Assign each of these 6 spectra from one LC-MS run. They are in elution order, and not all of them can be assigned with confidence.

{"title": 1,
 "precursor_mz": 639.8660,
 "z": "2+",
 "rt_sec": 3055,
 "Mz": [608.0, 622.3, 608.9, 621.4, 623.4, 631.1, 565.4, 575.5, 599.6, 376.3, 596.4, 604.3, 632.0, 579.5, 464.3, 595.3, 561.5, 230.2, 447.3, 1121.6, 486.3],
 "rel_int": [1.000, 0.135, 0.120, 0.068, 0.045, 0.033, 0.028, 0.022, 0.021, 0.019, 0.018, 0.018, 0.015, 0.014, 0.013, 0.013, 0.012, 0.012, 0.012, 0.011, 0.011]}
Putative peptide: [TMT6plex]-QQAM[Oxidation]QAK[TMT6plex]
Estimated probability: 0.90
Modifications: a TMT 6/10/11-plex tag on the N-terminus, oxidation on M4 and a TMT 6/10/11-plex tag on K7
Calculated monoisotopic mass: 1277.7168 Da
Matched intensity: 6%
Observed mass: 1277.717 Da
Stretches of unproven order: Q1-Q2, A3-M4
Marked peaks:
- 376.3: y1
- 447.3: y2
- 486.3: b2
- 575.5: y3
- 631.1: precursor-H2O 2+

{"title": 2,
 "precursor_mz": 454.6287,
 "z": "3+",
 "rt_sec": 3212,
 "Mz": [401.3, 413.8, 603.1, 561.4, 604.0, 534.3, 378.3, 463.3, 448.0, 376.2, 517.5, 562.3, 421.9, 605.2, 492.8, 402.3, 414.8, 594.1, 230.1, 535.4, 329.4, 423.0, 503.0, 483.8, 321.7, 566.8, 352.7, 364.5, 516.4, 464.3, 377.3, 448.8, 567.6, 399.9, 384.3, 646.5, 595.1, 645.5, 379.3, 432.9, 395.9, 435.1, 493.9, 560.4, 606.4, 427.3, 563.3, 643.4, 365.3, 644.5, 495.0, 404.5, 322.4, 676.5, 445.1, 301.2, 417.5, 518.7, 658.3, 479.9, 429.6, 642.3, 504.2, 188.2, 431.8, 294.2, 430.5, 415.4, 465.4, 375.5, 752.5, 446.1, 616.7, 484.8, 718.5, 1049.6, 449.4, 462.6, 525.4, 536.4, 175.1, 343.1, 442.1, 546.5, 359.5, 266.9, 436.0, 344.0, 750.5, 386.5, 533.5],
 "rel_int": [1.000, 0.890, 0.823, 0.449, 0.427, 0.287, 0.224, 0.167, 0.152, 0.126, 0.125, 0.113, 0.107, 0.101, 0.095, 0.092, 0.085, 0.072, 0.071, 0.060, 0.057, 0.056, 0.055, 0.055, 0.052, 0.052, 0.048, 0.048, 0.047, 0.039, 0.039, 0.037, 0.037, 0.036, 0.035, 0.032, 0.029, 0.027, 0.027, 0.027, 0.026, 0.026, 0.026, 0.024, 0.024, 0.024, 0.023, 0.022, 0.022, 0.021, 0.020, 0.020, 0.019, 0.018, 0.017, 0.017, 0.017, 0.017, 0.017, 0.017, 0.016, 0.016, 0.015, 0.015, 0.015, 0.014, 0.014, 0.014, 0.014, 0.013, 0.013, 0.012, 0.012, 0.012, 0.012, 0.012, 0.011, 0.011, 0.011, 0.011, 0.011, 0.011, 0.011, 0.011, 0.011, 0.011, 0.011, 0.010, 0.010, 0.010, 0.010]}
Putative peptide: [TMT6plex]-AK[TMT6plex]EAGAK[TMT6plex]
Estimated probability: 0.75
Observed mass: 1360.864 Da
Marked peaks:
- 352.7: y5 2+
- 376.2: y1
- 377.3: y1 13C

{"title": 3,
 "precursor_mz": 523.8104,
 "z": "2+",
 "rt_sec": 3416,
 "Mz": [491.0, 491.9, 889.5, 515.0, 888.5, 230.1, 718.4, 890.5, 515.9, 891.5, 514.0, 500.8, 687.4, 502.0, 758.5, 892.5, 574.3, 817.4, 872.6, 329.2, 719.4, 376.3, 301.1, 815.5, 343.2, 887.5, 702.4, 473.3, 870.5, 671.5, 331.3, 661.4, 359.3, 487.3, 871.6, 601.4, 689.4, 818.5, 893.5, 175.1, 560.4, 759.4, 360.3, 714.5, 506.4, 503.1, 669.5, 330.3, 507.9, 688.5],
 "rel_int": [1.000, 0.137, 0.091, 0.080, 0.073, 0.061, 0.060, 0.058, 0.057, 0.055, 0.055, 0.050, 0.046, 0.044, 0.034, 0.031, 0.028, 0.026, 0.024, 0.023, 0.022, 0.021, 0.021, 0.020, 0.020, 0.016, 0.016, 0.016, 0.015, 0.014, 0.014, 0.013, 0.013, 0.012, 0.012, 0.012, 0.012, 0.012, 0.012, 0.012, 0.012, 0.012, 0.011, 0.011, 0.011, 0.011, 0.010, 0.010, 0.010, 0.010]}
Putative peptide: [TMT6plex]-VGSTLAGGR
Estimated probability: 0.90
Modifications: a TMT 6/10/11-plex tag on the N-terminus
Calculated monoisotopic mass: 1045.6083 Da
Matched intensity: 14%
Observed mass: 1045.606 Da
Stretches of unproven order: G2-L5
Marked peaks:
- 301.1: a1
- 329.2: b1
- 515.0: precursor-H2O 2+
- 687.4: b5
- 688.5: b5 13C
- 718.4: y8
- 719.4: y8 13C
- 758.5: b6
- 759.4: b6 13C
- 872.6: b8

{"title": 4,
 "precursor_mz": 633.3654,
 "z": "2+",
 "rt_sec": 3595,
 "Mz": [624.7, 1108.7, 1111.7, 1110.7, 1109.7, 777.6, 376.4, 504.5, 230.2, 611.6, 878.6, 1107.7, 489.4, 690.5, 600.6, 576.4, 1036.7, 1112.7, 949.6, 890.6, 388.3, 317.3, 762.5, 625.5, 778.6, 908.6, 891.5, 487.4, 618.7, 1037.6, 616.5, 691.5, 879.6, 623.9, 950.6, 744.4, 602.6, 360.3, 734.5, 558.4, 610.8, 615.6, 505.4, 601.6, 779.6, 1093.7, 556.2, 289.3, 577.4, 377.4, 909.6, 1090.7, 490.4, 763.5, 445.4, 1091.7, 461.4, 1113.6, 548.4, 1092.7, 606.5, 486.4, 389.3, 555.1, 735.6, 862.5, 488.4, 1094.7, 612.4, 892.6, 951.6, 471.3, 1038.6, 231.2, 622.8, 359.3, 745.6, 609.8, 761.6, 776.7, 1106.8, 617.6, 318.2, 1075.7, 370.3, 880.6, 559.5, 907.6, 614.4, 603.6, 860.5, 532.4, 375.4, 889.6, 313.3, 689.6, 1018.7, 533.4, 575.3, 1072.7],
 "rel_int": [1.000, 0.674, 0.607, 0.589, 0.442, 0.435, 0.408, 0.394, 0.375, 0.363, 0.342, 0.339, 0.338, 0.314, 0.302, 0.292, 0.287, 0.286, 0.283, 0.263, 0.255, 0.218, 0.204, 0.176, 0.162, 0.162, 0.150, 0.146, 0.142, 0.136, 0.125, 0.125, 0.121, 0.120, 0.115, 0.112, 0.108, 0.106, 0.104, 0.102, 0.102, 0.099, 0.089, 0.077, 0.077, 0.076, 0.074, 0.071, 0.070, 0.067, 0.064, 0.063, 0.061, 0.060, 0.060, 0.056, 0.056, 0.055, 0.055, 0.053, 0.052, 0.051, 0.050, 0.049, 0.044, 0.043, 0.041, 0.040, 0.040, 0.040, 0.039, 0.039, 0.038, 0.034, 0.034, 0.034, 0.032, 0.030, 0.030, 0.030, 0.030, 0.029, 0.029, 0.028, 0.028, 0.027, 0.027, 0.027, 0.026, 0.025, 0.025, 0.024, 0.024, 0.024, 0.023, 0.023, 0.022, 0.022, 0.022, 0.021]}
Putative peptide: [TMT6plex]-SATSWQK[TMT6plex]
Estimated probability: 0.99
Modifications: a TMT 6/10/11-plex tag on the N-terminus and a TMT 6/10/11-plex tag on K7
Calculated monoisotopic mass: 1264.7181 Da
Matched intensity: 49%
Observed mass: 1264.716 Da
Stretches of unproven order: none
Marked peaks:
- 289.3: a1
- 317.3: b1
- 359.3: y1-NH3
- 360.3: a2
- 370.3: b2-H2O
- 376.4: y1
- 377.4: y1 13C
- 388.3: b2
- 461.4: a3
- 471.3: b3-H2O
- 486.4: y2-H2O
- 487.4: y2-NH3
- 488.4: y2-NH3 13C
- 489.4: b3
- 490.4: b3 13C
- 504.5: y2
- 505.4: y2 13C
- 548.4: a4
- 558.4: b4-H2O
- 559.5: b4-H2O 13C
- 576.4: b4
- 577.4: b4 13C
- 624.7: precursor-H2O 2+
- 690.5: y3
- 691.5: y3 13C
- 734.5: a5
- 744.4: b5-H2O
- 745.6: b5-H2O 13C
- 762.5: b5
- 763.5: b5 13C
- 777.6: y4
- 778.6: y4 13C
- 860.5: y5-H2O
- 878.6: y5
- 879.6: y5 13C
- 890.6: b6
- 891.5: b6 13C
- 949.6: y6
- 950.6: y6 13C

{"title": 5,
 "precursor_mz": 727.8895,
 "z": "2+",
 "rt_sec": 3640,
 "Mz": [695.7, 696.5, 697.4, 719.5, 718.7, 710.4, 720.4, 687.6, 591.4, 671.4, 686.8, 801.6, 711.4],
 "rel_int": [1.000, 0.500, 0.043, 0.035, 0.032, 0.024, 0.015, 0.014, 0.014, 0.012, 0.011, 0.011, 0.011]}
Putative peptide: [TMT6plex]-GAGSGIEM[Oxidation]MK[TMT6plex]
Estimated probability: 0.35
Close rivals: [TMT6plex]-GAGSGIEMM[Oxidation]K[TMT6plex] (confidence 0.25)
Positional isomers that this scan does not fully resolve.
Observed mass: 1453.764 Da
Marked peaks (first sequence): nothing assigned

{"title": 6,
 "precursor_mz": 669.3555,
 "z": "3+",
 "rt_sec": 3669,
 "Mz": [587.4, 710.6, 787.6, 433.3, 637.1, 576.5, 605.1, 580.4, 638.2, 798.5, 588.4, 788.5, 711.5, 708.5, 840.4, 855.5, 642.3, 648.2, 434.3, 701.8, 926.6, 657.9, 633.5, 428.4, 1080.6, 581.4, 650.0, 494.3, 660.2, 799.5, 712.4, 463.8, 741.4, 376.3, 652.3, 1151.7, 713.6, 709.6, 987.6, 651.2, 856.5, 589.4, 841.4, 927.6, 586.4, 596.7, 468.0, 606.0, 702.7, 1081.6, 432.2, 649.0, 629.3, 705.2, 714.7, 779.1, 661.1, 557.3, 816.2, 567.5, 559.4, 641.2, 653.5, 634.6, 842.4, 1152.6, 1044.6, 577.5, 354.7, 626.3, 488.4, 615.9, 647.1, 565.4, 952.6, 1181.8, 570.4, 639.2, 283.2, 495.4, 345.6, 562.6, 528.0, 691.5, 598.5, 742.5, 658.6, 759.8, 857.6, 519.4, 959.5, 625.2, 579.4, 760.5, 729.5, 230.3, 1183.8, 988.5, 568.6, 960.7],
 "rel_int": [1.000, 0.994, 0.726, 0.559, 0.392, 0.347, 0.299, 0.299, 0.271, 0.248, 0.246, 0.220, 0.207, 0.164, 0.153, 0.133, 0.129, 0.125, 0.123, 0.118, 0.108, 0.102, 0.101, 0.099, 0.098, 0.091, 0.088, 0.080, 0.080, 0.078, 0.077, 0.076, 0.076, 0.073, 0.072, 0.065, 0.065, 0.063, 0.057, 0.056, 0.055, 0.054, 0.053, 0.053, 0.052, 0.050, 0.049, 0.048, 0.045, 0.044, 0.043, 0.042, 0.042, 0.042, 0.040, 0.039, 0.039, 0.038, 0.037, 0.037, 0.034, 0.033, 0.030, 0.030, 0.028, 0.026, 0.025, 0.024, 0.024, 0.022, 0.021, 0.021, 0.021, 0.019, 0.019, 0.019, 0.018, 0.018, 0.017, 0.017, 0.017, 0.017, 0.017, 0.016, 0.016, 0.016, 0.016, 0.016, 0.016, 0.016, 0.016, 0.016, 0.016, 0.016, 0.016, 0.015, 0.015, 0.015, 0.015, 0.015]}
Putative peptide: [TMT6plex]-SGNVPGGPGQAM[Oxidation]QFGK[TMT6plex]
Estimated probability: 0.99
Modifications: a TMT 6/10/11-plex tag on the N-terminus, oxidation on M12 and a TMT 6/10/11-plex tag on K16
Calculated monoisotopic mass: 2005.0457 Da
Matched intensity: 64%
Protein's organism: Synechococcus elongatus
Observed mass: 2005.045 Da
Stretches of unproven order: S1-N3, P5-G6, P8-G9
Marked peaks:
- 354.7: y4 2+
- 376.3: y1
- 428.4: y5 2+
- 433.3: y2
- 434.3: y2 13C
- 463.8: y6 2+
- 488.4: b3
- 559.4: a4
- 576.5: b11 2+
- 580.4: y3
- 581.4: y3 13C
- 587.4: b4
- 588.4: b4 13C
- 605.1: y9 2+
- 633.5: y10 2+
- 650.0: b12 2+
- 708.5: y4
- 709.6: y4 13C
- 710.6: y12 2+
- 741.4: b6
- 742.5: b6 13C
- 787.6: b14 2+
- 798.5: b7
- 799.5: b7 13C
- 855.5: y5
- 856.5: y5 13C
- 926.6: y6
- 927.6: y6 13C
- 952.6: b9
- 1080.6: b10
- 1081.6: b10 13C
- 1151.7: b11
- 1152.6: b11 13C

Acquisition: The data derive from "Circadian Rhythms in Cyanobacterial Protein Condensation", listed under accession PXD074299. Sampled organism(s): Synechococcus elongatus PCC 7942 = FACHB-805. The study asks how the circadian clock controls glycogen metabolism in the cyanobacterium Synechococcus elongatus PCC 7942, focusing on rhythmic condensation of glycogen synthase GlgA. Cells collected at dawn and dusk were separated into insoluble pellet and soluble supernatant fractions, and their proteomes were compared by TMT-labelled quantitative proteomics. Pellet and supernatant proteins chloroform-methanol extracted, trypsin digested, TMT labelled and fractionated; nano C18 Reprosil column, 180 min ACN gradient, Orbitrap Fusion Lumos DDA top20 HCD. Sample details: strain: PCC 7942; time: dusk; extract: insoluble pellet fraction. The peptides come from proteins digested with trypsin. Instrument: Orbitrap Fusion Lumos (fragmentation by CID). Fragment m/z values are accurate only to about 0.5.